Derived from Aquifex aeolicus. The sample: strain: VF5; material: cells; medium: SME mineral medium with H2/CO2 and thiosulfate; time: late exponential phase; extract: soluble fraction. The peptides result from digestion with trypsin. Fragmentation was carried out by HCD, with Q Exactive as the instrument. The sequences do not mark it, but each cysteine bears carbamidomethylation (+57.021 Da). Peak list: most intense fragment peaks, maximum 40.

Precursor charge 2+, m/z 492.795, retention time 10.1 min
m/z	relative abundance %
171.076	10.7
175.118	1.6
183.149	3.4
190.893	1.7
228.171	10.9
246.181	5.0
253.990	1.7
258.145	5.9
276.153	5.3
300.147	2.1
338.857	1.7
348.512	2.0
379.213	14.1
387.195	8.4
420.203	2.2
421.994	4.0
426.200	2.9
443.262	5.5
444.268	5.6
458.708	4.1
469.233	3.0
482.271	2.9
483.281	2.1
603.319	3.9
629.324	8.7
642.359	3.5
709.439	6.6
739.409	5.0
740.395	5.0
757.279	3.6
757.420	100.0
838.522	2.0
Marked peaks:
228.171,b2
258.145,y2-H2O
276.153,y2
379.213,y6^2
443.262,y7^2
482.271,int PLRD
642.359,y5-H2O
709.439,b6
739.409,y6-H2O
740.395,y6-NH3
757.420,y6
Possible sequences:
1. VKPLRDEK, good
Formula: C43H77N13O13
Calculated mass: 983.5764 Da
Matched intensity: 67%
Source protein: Spermatogenesis-associated protein 20-like TRX domain-containing protein (aq_2146, O67902)
Taxon: Aquifex aeolicus